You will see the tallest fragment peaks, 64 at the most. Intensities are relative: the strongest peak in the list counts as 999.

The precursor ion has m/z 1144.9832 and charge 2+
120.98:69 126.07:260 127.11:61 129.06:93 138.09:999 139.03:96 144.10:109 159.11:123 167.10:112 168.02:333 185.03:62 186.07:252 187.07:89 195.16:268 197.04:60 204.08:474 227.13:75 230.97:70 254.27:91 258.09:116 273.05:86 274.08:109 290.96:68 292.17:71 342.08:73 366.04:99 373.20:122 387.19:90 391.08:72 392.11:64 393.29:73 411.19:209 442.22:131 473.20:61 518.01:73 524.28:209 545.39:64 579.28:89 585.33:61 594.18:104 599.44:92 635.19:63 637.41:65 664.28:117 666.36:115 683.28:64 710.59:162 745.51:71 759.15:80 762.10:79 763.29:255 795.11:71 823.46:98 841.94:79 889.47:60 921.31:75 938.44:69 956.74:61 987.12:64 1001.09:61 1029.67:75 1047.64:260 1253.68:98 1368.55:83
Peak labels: {"y3 +PEK": 373.20, "b2 +HG": 195.16, "b4 +TD": 411.19, "b5 +L": 524.28, "b7 +WI": 823.46, "b8 +D": 938.44, "y1-H2O": 129.06, "y2-H2O": 258.09, "y4-H3PO4": 442.22, "y5-H3PO4": 579.28, "y6-H3PO4": 666.36, "y12-H3PO4": 1253.68, "y13-H3PO4": 1368.55, "b4-H2O": 393.29, "a2": 167.10, "y7-H3PO4 or b14++": 763.29, "Imm-W": 159.11}
Proposed sequence: HGTDLWIDSMNSAPSHS[+79.9663]PEK
Est. probability: 75%
Also possible: HGTDLWIDSMNS[+79.9663]APSHSPEK 10%; HGTDLWIDSMNSAPS[+79.9663]HSPEK 10%
From protein: ADP-ribosylation factor GTPase-activating protein 2 (Arfgap2, Q99K28) | Location: 129-148 | Precursor neutral mass: 2287.952 Da

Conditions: The biological source of the sample is Mus musculus. Instrument: Orbitrap Fusion Lumos. Expect fragment mass errors of up to 0.5 m/z.